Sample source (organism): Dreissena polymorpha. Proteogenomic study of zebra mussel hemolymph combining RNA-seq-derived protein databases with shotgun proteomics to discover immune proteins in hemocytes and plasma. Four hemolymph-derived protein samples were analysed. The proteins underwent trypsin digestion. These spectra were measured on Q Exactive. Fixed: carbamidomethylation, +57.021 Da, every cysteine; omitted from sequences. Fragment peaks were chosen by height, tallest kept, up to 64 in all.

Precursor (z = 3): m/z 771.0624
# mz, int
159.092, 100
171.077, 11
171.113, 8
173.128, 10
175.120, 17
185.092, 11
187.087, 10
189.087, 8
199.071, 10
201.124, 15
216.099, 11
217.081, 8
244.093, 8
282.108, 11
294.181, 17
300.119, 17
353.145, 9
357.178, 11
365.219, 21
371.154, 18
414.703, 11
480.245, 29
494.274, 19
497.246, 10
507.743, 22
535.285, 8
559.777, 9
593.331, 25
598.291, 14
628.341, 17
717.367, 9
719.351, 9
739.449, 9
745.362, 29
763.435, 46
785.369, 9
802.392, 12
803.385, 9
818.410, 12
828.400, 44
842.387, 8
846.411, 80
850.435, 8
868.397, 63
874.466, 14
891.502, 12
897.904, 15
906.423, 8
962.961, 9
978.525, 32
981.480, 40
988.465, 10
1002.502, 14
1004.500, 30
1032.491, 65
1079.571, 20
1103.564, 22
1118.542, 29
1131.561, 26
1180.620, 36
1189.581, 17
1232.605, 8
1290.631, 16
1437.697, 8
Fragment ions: 159.092 -> W immonium | 171.077 -> TS-H2O internal | 171.113 -> GI internal | 173.128 -> VT-CO internal | 189.087 -> TS internal | 201.124 -> VT internal | 216.099 -> SQ internal | 294.181 -> y_2 | 365.219 -> y_3 | 414.703 -> b_7-H2O 2+ | 480.245 -> y_4 | 497.246 -> b_4 | 507.743 -> b_8-H2O 2+ | 593.331 -> y_5 | 598.291 -> b_5 | 717.367 -> a_6 | 745.362 -> b_6 | 763.435 -> y_7 | 803.385 -> b_14 2+ | 818.410 -> a_7 | 828.400 -> b_7-H2O | 846.411 -> b_7 | 874.466 -> y_8-NH3 | 978.525 -> y_9 | 1004.500 -> a_8 | 1032.491 -> b_8 | 1079.571 -> y_10 | 1103.564 -> a_9 | 1131.561 -> b_9 | 1180.620 -> y_11 | 1232.605 -> b_10
Call: RNPETFTWVTTSQGIIDAFK
Confidence: very strong, 99%
Not ruled out: none in contention
Modifications: none
Calculated monoisotopic mass: 2310.1644 Da
Mass error: +0.4 ppm
Bonds covered: 14 of 19
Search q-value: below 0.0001
Residues whose order the peaks leave open: R1-E4, S12-Q13, F19-K20
Looks chimeric with: ESTALQDMFTAHIGAMDTFAR, charge 3, m/z 771.69; its peaks: 175.120 -> y_1 | 217.081 -> b_2 | 494.274 -> y_4 | 868.397 -> y_8 | 981.480 -> y_9 | 1118.542 -> y_10 | 1189.581 -> y_11 | 1290.631 -> y_12 | 1437.697 -> y_13